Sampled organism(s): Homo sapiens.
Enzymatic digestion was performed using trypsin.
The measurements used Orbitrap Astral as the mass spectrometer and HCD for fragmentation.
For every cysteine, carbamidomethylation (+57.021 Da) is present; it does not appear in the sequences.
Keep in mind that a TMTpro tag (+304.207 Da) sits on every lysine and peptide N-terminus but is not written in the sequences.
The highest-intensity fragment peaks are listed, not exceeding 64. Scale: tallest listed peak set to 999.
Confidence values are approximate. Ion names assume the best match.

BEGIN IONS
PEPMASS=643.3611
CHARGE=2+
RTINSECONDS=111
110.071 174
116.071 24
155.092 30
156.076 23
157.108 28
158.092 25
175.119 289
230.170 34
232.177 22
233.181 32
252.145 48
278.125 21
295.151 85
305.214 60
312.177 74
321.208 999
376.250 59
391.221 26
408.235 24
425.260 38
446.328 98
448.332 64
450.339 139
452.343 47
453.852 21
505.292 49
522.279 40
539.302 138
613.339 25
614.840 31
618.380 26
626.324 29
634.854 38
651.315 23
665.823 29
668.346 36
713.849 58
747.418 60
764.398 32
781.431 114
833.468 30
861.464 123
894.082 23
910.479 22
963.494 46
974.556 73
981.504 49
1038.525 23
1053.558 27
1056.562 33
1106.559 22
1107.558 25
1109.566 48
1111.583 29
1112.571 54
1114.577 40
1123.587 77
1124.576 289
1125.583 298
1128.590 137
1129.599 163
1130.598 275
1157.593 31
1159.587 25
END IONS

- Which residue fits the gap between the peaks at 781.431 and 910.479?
  Peak-to-peak difference 129.048; matches glutamate (E), residue mass 129.043.

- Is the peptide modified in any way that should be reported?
  No, none to report.

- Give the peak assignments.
  m/z 175.12: y(1) +R
m/z 312.18: y(2) +H
m/z 425.26: y(3) +L
m/z 539.30: y(4) +N
m/z 668.35: y(5) +E
m/z 781.43: y(6) +I
m/z 391.22: y(6)^2
m/z 910.48: y(7) +E
m/z 376.25: b(1) +A
m/z 505.29: b(2) +E
m/z 618.38: b(3) +I
m/z 747.42: b(4) +E
m/z 861.46: b(5) +N
m/z 974.56: b(6) +L
m/z 157.11: y(1)-H2O
m/z 158.09: y(1)-NH3
m/z 295.15: y(2)-NH3
m/z 408.24: y(3)-NH3
m/z 522.28: y(4)-NH3
m/z 651.32: y(5)-NH3
m/z 764.40: y(6)-NH3
m/z 833.47: a(5)
m/z 634.85: precursor-NH3^2
m/z 110.07: imm. H
m/z 305.21: intact tag

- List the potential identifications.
  AEIENLHR
Certainty: 0.99